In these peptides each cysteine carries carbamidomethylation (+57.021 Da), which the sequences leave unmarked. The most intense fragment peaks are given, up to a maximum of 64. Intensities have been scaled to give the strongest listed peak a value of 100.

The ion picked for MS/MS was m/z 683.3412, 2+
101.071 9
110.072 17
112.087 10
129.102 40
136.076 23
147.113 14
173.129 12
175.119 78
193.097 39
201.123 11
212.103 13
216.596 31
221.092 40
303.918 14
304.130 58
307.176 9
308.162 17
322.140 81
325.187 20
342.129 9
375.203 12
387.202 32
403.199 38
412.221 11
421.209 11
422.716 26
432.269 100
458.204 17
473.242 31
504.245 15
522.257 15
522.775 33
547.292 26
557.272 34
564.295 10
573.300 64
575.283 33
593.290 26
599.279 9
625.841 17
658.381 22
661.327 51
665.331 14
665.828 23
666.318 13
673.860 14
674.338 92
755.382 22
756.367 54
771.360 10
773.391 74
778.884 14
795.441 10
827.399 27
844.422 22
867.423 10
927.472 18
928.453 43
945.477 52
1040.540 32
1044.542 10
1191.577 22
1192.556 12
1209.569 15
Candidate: GYTVTAPEDTRR, firm
Mods: none | Elemental formula: C57H92N18O21 | Monoisotopic mass: 1364.6684 Da | Cleavages seen: 8 of 11 | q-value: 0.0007 | Organism: Mus musculus | Termini: one end was not made by the enzyme
Assignments: 432.27 [y3] | 674.34 [precursor-H2O++] | 322.14 [b3] | 175.12 [y1] | 773.39 [y6] | 573.30 [y10++] | 304.13 [b3-H2O] | 756.37 [y6-NH3] | 945.48 [y8] | 928.45 [y8-NH3] | 221.09 [b2] | 193.10 [a2] | 403.20 [b4-H2O] | 575.28 [b6-H2O] | 522.78 [y9++] | 387.20 [y6++] | 473.24 [y8++] | 827.40 [y7-NH3] | 547.29 [y4] | 422.72 [y7++] | 593.29 [b6] | 136.08 [imm. Y] | 755.38 [y6-H2O] | 844.42 [y7] | 1191.58 [b11] | 927.47 [y8-H2O] | 504.25 [b5-H2O] | 522.26 [b5] | 173.13 [TV-CO internal] | 421.21 [b4] | 201.12 [TV internal] | 112.09 [imm. R-NH3] | 564.30 [y10-H2O++] | 1044.54 [y9] | 599.28 [PEDTR internal] | 342.13 [PED internal]

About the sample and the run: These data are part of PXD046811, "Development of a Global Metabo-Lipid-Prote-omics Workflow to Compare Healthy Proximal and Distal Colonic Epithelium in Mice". The sample was obtained from Mus musculus. Recorded for this sample: genotype: wild type; health: healthy. Digestion was done with trypsin. MS instrument: Q Exactive HF-X | fragmentation: HCD.